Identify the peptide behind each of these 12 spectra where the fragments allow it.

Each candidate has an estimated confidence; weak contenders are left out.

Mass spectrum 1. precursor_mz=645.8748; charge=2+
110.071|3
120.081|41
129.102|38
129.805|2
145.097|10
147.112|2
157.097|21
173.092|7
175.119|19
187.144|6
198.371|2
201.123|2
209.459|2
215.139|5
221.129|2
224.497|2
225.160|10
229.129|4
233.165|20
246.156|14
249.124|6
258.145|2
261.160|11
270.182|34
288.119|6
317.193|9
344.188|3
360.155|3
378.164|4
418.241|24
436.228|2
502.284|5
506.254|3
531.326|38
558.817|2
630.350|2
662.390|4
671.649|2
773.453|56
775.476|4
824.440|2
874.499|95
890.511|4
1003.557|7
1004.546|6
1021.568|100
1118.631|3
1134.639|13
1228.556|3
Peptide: none found
Measured neutral mass: 1289.735 Da

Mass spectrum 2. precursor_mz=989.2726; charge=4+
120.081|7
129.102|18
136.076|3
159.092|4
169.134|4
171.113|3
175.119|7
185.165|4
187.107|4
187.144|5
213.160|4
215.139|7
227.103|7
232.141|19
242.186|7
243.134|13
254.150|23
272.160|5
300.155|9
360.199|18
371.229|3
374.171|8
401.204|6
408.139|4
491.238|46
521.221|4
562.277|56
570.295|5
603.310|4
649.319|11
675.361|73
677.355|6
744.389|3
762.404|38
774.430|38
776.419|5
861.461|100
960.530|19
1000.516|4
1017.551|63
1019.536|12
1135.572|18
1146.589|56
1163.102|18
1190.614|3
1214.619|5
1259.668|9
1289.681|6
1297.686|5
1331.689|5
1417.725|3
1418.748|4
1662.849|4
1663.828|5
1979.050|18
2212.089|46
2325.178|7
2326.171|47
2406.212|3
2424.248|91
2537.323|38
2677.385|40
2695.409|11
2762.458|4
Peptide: LKYEDIPEFPVSTVE[Methyl]GHAGQLVLGTLEGVSVIAMQGR
Match probability: 0.75
Measured neutral mass: 3953.061 Da
Fragment annotation:
mz,ion
120.081,imm(F)
136.076,imm(Y)
171.113,internal LG
175.119,y1
185.165,internal LV-CO
187.107,internal VS
187.144,internal TL-CO
213.160,internal LV
215.139,internal TL
227.103,internal PE
232.141,y2
242.186,b2
243.134,internal VE[Methyl]
254.150,internal LGT-H2O
272.160,internal LGT
300.155,internal VE[Methyl]G
360.199,y3
371.229,internal VLGT
374.171,internal PEF
401.204,internal TVE[Methyl]G
408.139,internal YED
491.238,y4
521.221,internal YEDI
562.277,y5
570.295,internal PEFPV
649.319,b5
675.361,y6
744.389,b6-H2O
762.404,b6
774.430,y7
861.461,y8
960.530,y9
1000.516,y10-NH3
1017.551,y10
1135.572,b9
1146.589,y11
1163.102,b21++
1214.619,b10-H2O
1259.668,y12
1297.686,b24++
1331.689,b11
2212.089,b20
2325.178,b21
2424.248,b22
2537.323,b23
2677.385,b25-H2O
2695.409,b25

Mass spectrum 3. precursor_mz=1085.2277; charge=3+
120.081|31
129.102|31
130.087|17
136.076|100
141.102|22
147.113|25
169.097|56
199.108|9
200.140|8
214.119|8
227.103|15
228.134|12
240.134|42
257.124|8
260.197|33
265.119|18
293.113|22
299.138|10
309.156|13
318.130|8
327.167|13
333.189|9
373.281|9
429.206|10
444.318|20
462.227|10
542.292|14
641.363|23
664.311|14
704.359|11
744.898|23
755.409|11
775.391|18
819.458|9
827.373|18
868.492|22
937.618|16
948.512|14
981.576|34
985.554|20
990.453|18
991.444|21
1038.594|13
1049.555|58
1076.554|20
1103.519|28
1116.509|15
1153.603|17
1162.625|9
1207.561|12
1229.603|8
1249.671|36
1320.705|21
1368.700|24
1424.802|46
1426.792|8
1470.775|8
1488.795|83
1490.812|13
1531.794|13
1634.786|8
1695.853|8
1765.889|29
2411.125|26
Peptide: KGGGEIVNLLGN[Deamidated]GSAYYAPAASLTEM[Oxidation]VEAILK
Match probability: 0.95
Calculated mass: 3252.6588 Da
Precursor error: +0.8 ppm
Share of listed intensity explained: 68%
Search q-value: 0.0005
Protein's organism: Bacillus subtilis
Measured neutral mass: 3252.661 Da
Fragment annotation:
mz,ion
129.102,y1-H2O
130.087,y1-NH3
136.076,imm(Y)
147.113,y1
169.097,b2-NH3
200.140,internal NL-CO
214.119,internal VN
228.134,internal NL
240.134,internal APA
260.197,y2
327.167,internal PAAS
373.281,y3
429.206,b5
444.318,y4
542.292,b6
641.363,b7
744.898,y14++
755.409,b8
819.458,y7
868.492,b9
948.512,y8
981.576,b10
985.554,y9-CH4SO
1038.594,b11
1049.555,y9
1153.603,b12
1162.625,y10
1249.671,y11
1320.705,y12
1368.700,b15
1424.802,y14-CH4SO
1470.775,y14-H2O
1488.795,y14
1531.794,b16
1765.889,b18

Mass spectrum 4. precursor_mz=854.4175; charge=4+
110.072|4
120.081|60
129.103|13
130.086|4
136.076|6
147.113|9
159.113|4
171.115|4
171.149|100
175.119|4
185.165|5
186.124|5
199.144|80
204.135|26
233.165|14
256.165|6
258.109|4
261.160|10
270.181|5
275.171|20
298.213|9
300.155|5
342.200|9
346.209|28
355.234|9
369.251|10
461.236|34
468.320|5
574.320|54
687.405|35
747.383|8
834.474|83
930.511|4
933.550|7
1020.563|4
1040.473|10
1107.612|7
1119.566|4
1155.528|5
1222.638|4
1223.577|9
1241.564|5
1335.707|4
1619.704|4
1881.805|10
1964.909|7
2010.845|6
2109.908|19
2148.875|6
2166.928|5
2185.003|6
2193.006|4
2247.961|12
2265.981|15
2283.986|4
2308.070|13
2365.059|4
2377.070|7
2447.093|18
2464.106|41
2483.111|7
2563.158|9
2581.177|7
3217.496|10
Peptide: VVVGLGW[Trp->Kynurenin]DTNKYDGGHDFDLDSSVFLLDAAGK
Match probability: 0.70
Measured neutral mass: 3413.641 Da
Fragment annotation:
mz,ion
110.072,imm(H)
120.081,imm(F)
129.103,y1-H2O
130.086,y1-NH3
136.076,imm(Y)
147.113,y1
171.115,internal GL
171.149,a2
186.124,y2-H2O
199.144,b2
204.135,y2
233.165,internal FL-CO
256.165,internal VVG
258.109,internal DAA
261.160,internal FL
270.181,internal VGL
275.171,y3
298.213,b3
300.155,internal LDA
342.200,internal LLD
346.209,y4
355.234,b4
369.251,internal VVGL
461.236,y5
468.320,b5
574.320,y6
687.405,y7
834.474,y8
933.550,y9
1020.563,y10
1040.473,b19++
1107.612,y11
1222.638,y12
1241.564,b23++
1335.707,y13
1964.909,b18
2308.070,b21
2377.070,b22-H2O
2464.106,b23-H2O
2563.158,b24-H2O
2581.177,b24

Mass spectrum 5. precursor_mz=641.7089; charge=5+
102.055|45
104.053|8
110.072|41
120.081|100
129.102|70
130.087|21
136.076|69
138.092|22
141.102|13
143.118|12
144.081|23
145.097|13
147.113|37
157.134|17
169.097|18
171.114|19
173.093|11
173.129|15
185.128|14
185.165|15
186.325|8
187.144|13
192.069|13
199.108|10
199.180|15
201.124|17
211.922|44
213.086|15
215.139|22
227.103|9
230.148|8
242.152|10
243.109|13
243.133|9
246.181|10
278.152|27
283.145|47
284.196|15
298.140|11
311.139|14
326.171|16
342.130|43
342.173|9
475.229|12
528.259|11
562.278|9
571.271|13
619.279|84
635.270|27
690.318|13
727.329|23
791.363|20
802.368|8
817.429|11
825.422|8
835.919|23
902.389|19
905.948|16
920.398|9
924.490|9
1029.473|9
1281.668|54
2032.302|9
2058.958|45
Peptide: FYAAHHPFTM[Oxidation]PVREDLELIETAPEDMK via the M+1 peak
Match probability: 0.90
Calculated mass: 3202.5104 Da
Share of listed intensity explained: 50%
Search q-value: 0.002
Protein's organism: Bacillus subtilis
Measured neutral mass: 3203.508 Da (M+1 peak)
Fragment annotation:
mz,ion
102.055,imm(E)
104.053,imm(M)
110.072,imm(H)
120.081,imm(F)
129.102,y1-H2O
130.087,y1-NH3
136.076,imm(Y)
147.113,y1
278.152,y2
283.145,a2
298.140,internal APE
311.139,b2
342.130,internal PED
619.279,y5
690.318,y6
727.329,b6
791.363,y7
902.389,y8-H2O
920.398,y8
1029.473,b17++

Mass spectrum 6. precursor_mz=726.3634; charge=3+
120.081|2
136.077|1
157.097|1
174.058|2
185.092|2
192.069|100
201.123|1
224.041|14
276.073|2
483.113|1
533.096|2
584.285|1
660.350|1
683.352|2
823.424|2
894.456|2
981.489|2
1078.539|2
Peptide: FLGHEVSIESPSAYEE[Methyl]QLK
Match probability: 0.20
Lower-ranked matches: FLGHEVSIESPSAYE[Methyl]EQLK 0.20
Measured neutral mass: 2176.068 Da
Fragment annotation (top candidate):
mz,ion
120.081,imm(F)
136.077,imm(Y)
584.285,b5
660.350,y5
683.352,b6
823.424,y6
894.456,y7
981.489,y8
1078.539,y9

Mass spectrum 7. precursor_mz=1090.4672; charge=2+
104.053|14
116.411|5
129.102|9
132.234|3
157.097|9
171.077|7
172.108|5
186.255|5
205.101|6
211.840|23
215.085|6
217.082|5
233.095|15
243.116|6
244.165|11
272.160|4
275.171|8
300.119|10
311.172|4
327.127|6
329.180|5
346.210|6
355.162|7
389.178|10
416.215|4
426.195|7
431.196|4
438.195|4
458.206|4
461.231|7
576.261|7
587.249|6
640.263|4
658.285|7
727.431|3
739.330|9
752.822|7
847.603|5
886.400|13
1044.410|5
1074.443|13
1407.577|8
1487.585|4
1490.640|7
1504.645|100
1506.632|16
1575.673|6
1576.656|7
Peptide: unassigned
Measured neutral mass: 2178.920 Da

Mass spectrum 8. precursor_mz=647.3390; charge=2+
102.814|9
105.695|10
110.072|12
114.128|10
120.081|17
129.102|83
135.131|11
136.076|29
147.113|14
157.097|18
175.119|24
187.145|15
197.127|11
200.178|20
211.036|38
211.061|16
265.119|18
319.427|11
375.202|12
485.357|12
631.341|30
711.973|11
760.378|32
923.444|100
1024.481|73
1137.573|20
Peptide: GVLTYEE[Methyl]IAER
Match probability: 0.75
Lower-ranked matches: GVLTYEEIAE[Methyl]R 0.10
Protein's organism: Bacillus subtilis
Measured neutral mass: 1292.663 Da
Fragment annotation (top candidate):
mz,ion
129.102,a2
136.076,imm(Y)
157.097,b2
175.119,y1
265.119,internal TY
375.202,y3
631.341,y5
760.378,y6
923.444,y7
1024.481,y8
1137.573,y9

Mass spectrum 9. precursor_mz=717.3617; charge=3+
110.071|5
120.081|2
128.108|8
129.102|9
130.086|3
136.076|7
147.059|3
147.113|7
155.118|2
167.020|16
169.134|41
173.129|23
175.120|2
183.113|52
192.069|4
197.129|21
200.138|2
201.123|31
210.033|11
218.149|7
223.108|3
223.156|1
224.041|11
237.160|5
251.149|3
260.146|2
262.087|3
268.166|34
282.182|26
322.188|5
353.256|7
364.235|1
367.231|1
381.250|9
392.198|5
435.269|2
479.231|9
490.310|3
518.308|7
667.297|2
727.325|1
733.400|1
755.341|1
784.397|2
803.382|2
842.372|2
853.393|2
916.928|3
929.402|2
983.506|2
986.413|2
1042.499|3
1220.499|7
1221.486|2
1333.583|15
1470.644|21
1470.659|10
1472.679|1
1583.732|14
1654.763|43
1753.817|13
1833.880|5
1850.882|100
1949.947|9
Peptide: VTVPVAIHLD[-18.0106]HGSSFESC[+71.0371]AK
Match probability: 0.40
Measured neutral mass: 2149.063 Da
Fragment annotation:
mz,ion
110.071,imm(H)
120.081,imm(F)
129.102,y1-H2O
130.086,y1-NH3
147.113,y1
169.134,internal VP-CO
173.129,a2
183.113,b2-H2O
197.129,internal VP
200.138,y2-H2O
201.123,b2
218.149,y2
223.156,internal IH-CO
251.149,internal IH
262.087,internal SC[+71.0371]
268.166,internal PVA
282.182,b3-H2O
322.188,internal AIH
364.235,internal IHL
367.231,internal VPVA
381.250,internal PVAI
392.198,y3
435.269,internal AIHL
479.231,y4
518.308,internal PVAIH
667.297,y12++
755.341,y6
842.372,y7
916.928,y17-H2O++
929.402,y8
986.413,y9
1220.499,y11
1333.583,y12
1470.644,y13
1583.732,y14
1654.763,y15
1753.817,y16
1833.880,y17-NH3
1850.882,y17
1949.947,y18

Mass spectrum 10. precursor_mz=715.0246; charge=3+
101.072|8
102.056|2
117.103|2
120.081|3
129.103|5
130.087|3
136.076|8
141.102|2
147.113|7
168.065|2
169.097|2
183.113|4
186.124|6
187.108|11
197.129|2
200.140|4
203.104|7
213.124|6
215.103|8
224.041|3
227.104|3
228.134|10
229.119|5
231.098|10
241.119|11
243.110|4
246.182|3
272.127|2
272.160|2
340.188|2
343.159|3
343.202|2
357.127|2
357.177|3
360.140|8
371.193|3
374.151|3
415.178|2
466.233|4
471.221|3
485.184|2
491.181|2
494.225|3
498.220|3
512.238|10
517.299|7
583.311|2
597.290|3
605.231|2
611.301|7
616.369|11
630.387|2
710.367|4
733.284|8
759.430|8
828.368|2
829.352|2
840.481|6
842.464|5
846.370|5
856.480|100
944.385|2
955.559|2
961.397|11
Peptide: TEEMNQIDVQVPE[Methyl]VGDVVK
Match probability: 0.90
Calculated mass: 2142.0514 Da
Precursor error: +0.2 ppm
Share of listed intensity explained: 78%
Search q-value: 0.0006
Protein's organism: Bacillus subtilis
Measured neutral mass: 2142.052 Da
Fragment annotation:
mz,ion
101.072,imm(Q)
102.056,imm(E)
129.103,y1-H2O
130.087,y1-NH3
147.113,y1
187.108,internal DV-CO
197.129,internal VP
200.140,internal VQ-CO
203.104,a2
213.124,internal PE[Methyl]-CO
215.103,internal DV
228.134,internal VQ
229.119,internal ID
231.098,b2
241.119,internal PE[Methyl]
243.110,internal NQ
246.182,y2
272.127,internal VGD
340.188,internal VPE[Methyl]
357.177,internal QID
360.140,b3
371.193,internal VGDV
374.151,internal MNQ
471.221,internal NQID
491.181,b4
512.238,internal PE[Methyl]VGD
517.299,y5
605.231,b5
611.301,internal PE[Methyl]VGDV
616.369,y6
733.284,b6
759.430,y7
846.370,b7
856.480,y8
961.397,b8

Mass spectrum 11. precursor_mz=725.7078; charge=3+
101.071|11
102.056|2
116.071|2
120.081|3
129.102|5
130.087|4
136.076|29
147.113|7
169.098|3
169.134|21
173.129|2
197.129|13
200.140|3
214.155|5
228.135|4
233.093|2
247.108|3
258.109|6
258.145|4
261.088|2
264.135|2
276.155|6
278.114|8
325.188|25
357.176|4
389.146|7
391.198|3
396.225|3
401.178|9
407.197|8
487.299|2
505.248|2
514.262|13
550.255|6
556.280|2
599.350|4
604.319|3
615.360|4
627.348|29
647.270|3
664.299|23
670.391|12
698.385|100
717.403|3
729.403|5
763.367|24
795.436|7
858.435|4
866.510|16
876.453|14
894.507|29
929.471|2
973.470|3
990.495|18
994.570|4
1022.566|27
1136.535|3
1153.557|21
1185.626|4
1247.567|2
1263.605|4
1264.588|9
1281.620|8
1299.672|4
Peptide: REDLIAPVQYNLVNE[Methyl]MEK
Match probability: 0.90
Calculated mass: 2174.1042 Da
Precursor error: -1.2 ppm
Share of listed intensity explained: 91%
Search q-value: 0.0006
Protein's organism: Bacillus subtilis
Measured neutral mass: 2174.102 Da
Fragment annotation:
mz,ion
101.071,imm(Q)
102.056,imm(E)
129.102,y1-H2O
130.087,y1-NH3
136.076,imm(Y)
147.113,y1
169.098,internal AP
169.134,internal PV-CO
197.129,internal PV
200.140,internal VQ-CO
228.135,internal VQ
258.109,internal NE[Methyl]
258.145,y2-H2O
261.088,internal ME
276.155,y2
278.114,internal YN
325.188,internal PVQ
357.176,internal VNE[Methyl]
391.198,internal VQY
396.225,internal APVQ
401.178,b3
407.197,y3
514.262,b4
550.255,y4
599.350,a5
627.348,b5
647.270,y5-NH3
664.299,y5
670.391,a6
698.385,b6
763.367,y6
795.436,b7
858.435,y7-H2O
866.510,a8
876.453,y7
894.507,b8
973.470,y8-NH3
990.495,y8
994.570,a9
1022.566,b9
1136.535,y9-NH3
1153.557,y9
1185.626,b10
1263.605,y10-H2O
1264.588,y10-NH3
1281.620,y10
1299.672,b11

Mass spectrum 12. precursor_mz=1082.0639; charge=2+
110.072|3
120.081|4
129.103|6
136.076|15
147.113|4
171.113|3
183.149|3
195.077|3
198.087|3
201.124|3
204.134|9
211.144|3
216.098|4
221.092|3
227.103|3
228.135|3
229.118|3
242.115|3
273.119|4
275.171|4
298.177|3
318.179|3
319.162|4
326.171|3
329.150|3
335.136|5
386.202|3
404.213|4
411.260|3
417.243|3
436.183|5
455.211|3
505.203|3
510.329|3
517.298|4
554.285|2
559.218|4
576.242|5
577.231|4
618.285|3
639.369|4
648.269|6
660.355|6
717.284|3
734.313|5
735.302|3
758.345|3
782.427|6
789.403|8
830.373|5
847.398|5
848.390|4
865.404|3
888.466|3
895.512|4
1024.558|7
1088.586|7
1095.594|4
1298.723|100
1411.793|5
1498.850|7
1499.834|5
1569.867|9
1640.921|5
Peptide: YGNTSAASIPISLVEE[Methyl]LEAGK
Match probability: 0.85
Calculated mass: 2162.1107 Da
Precursor error: +1.2 ppm
Share of listed intensity explained: 77%
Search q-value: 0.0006
Protein's organism: Bacillus subtilis
Measured neutral mass: 2162.113 Da
Fragment annotation:
mz,ion
129.103,y1-H2O
136.076,imm(Y)
147.113,y1
183.149,internal IP-CO
198.087,internal NT-H2O
201.124,internal SI
204.134,y2
211.144,internal IP
216.098,internal NT
221.092,b2
229.118,internal VE
273.119,internal GNT
275.171,y3
298.177,internal SIP
335.136,b3
386.202,y4-H2O
404.213,y4
411.260,internal SIPI
436.183,b4
505.203,b5-H2O
510.329,internal PISLV
517.298,y5
576.242,b6-H2O
577.231,b6-NH3
639.369,internal PISLVE
648.269,b7-NH3
660.355,y6
734.313,b8-H2O
735.302,b8-NH3
789.403,y7
847.398,b9-H2O
848.390,b9-NH3
865.404,b9
888.466,y8
1088.586,y10
1298.723,y12
1411.793,y13
1498.850,y14
1569.867,y15
1640.921,y16

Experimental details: This sample is of Bacillus subtilis subsp. subtilis str. 168 origin. The digestion used trypsin. Mass spectrometer used: Q Exactive.